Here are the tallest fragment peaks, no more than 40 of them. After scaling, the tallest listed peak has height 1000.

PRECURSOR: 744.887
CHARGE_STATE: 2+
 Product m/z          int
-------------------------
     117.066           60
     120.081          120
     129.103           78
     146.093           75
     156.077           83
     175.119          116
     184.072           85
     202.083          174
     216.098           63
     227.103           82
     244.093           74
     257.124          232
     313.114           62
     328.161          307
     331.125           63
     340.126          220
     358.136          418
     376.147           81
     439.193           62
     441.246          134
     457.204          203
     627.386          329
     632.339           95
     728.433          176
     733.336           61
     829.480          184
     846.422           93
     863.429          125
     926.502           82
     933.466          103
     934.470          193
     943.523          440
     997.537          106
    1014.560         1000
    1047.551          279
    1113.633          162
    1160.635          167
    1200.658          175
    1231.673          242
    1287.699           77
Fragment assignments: 117.07 -> a1, 175.12 -> y1, 184.07 -> b2-H2O, 202.08 -> b2, 216.10 -> int. NT, 227.10 -> int. PE, 358.14 -> b4-H2O, 376.15 -> b4, 457.20 -> b5-H2O, 627.39 -> y5, 728.43 -> y6, 829.48 -> y7, 926.50 -> y8-NH3, 943.52 -> y8, 997.54 -> y9-NH3, 1014.56 -> y9, 1113.63 -> y10, 1200.66 -> y11, 1287.70 -> y12
Hits:
  [Carbamidomethyl]-SGSSVANTTPELLR 70%
Precursor neutral mass: 1487.759 Da

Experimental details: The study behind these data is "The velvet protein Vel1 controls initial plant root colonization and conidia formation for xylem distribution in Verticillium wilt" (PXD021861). Derived from Verticillium dahliae JR2. Experimental condition: strain: JR2; material: mycelium; medium: potato dextrose medium; time: 72 h growth; extract: GFP-Trap affinity pull-down. Proteolysis was carried out with trypsin. The peptides were measured on Q Exactive HF. The software merged each recognised isotope cluster into one peak at charge 1.